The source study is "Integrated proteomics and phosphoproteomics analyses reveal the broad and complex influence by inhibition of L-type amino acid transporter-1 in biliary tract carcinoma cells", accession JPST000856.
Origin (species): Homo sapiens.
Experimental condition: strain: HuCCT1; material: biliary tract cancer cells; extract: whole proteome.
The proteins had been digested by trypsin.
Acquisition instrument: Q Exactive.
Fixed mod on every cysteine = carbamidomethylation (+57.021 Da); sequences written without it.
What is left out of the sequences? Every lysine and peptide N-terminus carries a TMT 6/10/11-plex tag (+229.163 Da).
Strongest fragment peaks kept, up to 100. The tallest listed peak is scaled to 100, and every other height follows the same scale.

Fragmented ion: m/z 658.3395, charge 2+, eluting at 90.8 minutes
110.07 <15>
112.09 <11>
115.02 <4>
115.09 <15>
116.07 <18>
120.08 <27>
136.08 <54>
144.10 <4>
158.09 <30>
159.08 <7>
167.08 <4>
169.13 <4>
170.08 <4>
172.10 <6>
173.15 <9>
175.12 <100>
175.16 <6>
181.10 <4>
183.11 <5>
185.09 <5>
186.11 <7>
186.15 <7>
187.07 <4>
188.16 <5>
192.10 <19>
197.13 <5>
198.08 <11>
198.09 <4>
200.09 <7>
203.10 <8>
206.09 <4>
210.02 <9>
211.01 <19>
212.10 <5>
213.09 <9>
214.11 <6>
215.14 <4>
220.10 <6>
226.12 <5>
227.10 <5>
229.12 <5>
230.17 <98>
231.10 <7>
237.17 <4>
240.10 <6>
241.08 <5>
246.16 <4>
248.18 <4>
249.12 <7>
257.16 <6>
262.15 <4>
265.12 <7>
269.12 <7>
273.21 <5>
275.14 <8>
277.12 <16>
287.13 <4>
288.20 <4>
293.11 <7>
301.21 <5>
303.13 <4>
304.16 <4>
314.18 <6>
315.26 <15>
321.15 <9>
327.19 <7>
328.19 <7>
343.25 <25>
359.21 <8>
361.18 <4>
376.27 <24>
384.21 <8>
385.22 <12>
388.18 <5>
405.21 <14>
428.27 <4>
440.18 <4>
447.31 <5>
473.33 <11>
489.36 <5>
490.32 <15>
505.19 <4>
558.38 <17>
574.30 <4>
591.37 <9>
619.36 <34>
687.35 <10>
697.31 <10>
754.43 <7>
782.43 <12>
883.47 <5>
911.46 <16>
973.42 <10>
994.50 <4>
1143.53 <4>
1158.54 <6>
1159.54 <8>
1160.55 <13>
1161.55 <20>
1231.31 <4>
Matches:
#1 IFEYETQ[Deamidated]R, 99%
Mass error: -1.1 ppm; Share of listed intensity explained: 48%; Bond coverage: 7 of 7; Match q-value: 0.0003; Source protein: Emerin (EMD, P50402); Observed mass: 1314.664 Da
Peaks accounted for:
- 175.12: y1
- 230.17: intact tag
- 136.08: immonium Y
- 619.36: b3
- 158.09: y1-NH3
- 120.08: immonium F
- 343.25: b1
- 911.46: b5
- 490.32: b2
- 315.26: a1
- 405.21: y3
- 782.43: b4
- 112.09: immonium R-NH3
- 973.42: y7
- 697.31: y5
- 591.37: a3
- 754.43: a4
- 883.47: a5
- 388.18: y3-NH3
- 287.13: y2-NH3
- 440.18: internal FEY
- 304.16: y2
- 994.50: b6-H2O